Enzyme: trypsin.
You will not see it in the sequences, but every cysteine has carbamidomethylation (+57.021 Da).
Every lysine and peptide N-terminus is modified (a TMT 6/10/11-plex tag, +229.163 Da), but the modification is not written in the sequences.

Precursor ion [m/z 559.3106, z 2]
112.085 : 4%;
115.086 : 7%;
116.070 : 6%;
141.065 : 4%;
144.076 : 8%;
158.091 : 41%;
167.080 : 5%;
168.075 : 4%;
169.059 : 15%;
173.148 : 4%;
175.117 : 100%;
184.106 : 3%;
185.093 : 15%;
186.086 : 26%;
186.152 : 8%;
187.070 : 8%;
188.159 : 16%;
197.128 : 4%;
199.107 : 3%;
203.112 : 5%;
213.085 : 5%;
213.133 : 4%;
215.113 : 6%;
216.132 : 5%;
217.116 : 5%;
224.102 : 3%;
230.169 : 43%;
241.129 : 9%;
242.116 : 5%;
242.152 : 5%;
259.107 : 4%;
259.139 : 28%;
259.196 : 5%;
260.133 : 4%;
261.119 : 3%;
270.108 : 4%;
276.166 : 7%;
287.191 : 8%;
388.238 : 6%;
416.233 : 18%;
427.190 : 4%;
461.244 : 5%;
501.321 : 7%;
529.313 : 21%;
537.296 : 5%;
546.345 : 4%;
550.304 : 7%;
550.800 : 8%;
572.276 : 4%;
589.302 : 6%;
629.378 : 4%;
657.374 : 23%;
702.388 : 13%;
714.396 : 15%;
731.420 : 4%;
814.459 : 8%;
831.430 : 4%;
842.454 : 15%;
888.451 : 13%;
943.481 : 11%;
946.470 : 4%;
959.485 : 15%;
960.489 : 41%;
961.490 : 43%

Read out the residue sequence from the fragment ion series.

Neutral precursor mass: 1116.607 Da, from m/z 559.3106 at charge 2+.

y ions in order from the C-terminus, measured from water plus a proton (19.018):
y1 175.117: +156.099 = R
y2 276.166: +101.049 = T
y4 461.244: +185.078 = a gap, perhaps A + N, or G + Q
y5 589.302: +128.058 = Q
y6 702.388: +113.086 = L/I
y7 831.430: +129.042 = E
Gap between the last y ion and the whole peptide (MH+): 286.18 = G with the terminal +229.16

b series read N-terminus first; origin at a proton (1.007):
b1 287.191: +286.184 = G with the terminal +229.16
b2 416.233: +129.042 = E
b3 529.313: +113.080 = L/I
b4 657.374: +128.061 = Q
b5 714.396: +57.022 = G
b6 842.454: +128.058 = Q
What remains between the final b ion and the whole peptide (MH+, less water)? 257.15 = a gap, perhaps R + T

The match is GEIQGQTR (calculated mass 1116.609 Da). The masses do not tell L from I, so that choice is not read from the ladders.

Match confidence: confident
Interpreted peaks: 112.085 is imm. R-NH3, 158.091 is y1-NH3, 175.117 is y1, 186.086 is int(QG), 230.169 is whole tag, 259.139 is y2-NH3, 259.196 is a1, 276.166 is y2, 287.191 is b1, 388.238 is a2, 416.233 is b2, 461.244 is y4, 501.321 is a3, 529.313 is b3, 550.304 is precursor-H2O 2+, 550.800 is precursor-NH3 2+, 572.276 is y5-NH3, 589.302 is y5, 629.378 is a4, 657.374 is b4, 702.388 is y6, 714.396 is b5, 814.459 is a6, 831.430 is y7, 842.454 is b6